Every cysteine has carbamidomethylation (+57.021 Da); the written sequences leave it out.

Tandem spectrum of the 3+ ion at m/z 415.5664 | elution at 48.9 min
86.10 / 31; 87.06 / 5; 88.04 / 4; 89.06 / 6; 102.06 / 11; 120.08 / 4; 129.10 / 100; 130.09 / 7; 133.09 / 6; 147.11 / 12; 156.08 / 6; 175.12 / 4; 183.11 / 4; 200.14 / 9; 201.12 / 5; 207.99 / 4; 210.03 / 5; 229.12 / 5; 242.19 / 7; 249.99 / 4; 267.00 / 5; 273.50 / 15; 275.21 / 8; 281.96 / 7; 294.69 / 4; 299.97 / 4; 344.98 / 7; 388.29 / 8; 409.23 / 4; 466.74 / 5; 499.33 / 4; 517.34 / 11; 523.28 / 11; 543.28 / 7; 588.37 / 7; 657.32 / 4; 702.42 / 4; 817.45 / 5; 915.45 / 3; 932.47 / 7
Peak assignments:
86.10: Imm-L/I
87.06: Imm-N
88.04: Imm-D
102.06: Imm-E
129.10: y1-H2O
130.09: y1-NH3
147.11: y1
183.11: b2-NH3
200.14: b2
201.12: LD-CO internal
229.12: LD internal
242.19: KL internal
275.21: y2
294.69: y5 2+
388.29: y3
409.23: y7 2+
466.74: y8 2+
499.33: y4-H2O
517.34: y4
523.28: y9 2+
543.28: b5
588.37: y5
657.32: b6
702.42: y6
817.45: y7
915.45: y8-NH3
932.47: y8
Interpretation: AKLDDNAELKK - 99%
Elemental formula: C53H93N15O19 | Calculated mass: 1243.6772 Da | Explained intensity: 79% | Backbone bonds with an ion: 9 of 10 | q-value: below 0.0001 | Observed mass: 1243.677 Da

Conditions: The digest was prepared with trypsin. Spectra from Q Exactive.